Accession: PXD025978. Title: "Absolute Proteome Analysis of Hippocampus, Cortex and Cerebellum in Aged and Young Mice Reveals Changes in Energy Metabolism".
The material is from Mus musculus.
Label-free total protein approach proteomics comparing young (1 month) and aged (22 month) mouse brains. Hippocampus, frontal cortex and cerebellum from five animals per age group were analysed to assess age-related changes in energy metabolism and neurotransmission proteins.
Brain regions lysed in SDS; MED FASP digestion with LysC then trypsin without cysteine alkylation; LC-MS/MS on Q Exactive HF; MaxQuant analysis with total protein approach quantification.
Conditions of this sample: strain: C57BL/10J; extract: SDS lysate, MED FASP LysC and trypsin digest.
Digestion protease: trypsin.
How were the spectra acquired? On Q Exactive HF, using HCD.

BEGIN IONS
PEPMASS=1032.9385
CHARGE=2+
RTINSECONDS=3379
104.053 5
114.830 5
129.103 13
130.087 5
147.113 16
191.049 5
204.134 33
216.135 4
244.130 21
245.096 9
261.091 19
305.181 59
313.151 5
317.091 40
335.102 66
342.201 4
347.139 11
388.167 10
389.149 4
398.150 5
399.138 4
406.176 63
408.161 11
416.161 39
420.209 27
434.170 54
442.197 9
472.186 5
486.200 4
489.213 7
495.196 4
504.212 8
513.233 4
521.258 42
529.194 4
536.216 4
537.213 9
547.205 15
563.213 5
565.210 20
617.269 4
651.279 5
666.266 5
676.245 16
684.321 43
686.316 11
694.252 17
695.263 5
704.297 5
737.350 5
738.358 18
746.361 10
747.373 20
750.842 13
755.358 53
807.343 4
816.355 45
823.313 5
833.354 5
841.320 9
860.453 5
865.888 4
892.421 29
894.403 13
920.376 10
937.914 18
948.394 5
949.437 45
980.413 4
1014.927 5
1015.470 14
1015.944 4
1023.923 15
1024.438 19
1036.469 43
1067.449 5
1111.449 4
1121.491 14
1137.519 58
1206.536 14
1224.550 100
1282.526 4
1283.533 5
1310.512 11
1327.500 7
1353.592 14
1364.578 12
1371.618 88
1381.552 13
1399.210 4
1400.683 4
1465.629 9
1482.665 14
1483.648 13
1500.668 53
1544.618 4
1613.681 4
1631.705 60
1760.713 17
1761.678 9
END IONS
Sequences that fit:
* SCSGVMEFSTSGHAYTDTGK (confident, 99%)
Modifications: none
Elemental formula: C85H129N23O33S2
Calculated monoisotopic mass: 2063.8565 Da
Precursor error: +2.9 ppm
Cleavages seen: 18 of 19
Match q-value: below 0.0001
Taxon: Mus musculus
Observed mass: 2063.862 Da
Order not fixed by the main ion series: S1-C2
Fragment ions:
- y1, 147.11
- y2, 204.13
- y3, 305.18
- y4, 420.21
- y5, 521.26
- y6, 684.32
- y7, 755.36
- y8, 892.42
- y9, 949.44
- y10, 1036.47
- y11, 1137.52
- y12, 1224.55
- y13, 1371.62
- y13(2+), 686.32
- y14, 1500.67
- y14(2+), 750.84
- y15, 1631.71
- y15(2+), 816.36
- y16(2+), 865.89
- y17(2+), 894.40
- y18(2+), 937.91
- b2, 191.05
- b4, 335.10
- b5, 434.17
- b6, 565.21
- b7, 694.25
- b8, 841.32
- b13, 1310.51
- b14, 1381.55
- b15, 1544.62
- y1-H2O, 129.10
- y1-NH3, 130.09
- y7-H2O, 737.35
- y12-H2O, 1206.54
- y14-H2O, 1482.67
- y14-NH3, 1483.65
- y15-H2O, 1613.68
- y15-H2O(2+), 807.34
- y19-H2O(2+), 980.41
- b4-H2O, 317.09
- b5-H2O, 416.16
- b6-H2O, 547.21
- b7-H2O, 676.25
- b8-H2O, 823.31
- a5, 406.18
- a6, 537.21
- a13, 1282.53
- parent-H2O(2+), 1023.92
- internal SGV, 244.13
- internal ME, 261.09
- internal CSGV, 347.14
- internal MEF, 408.16
- imm(M), 104.05
- a13 iso1, 1283.53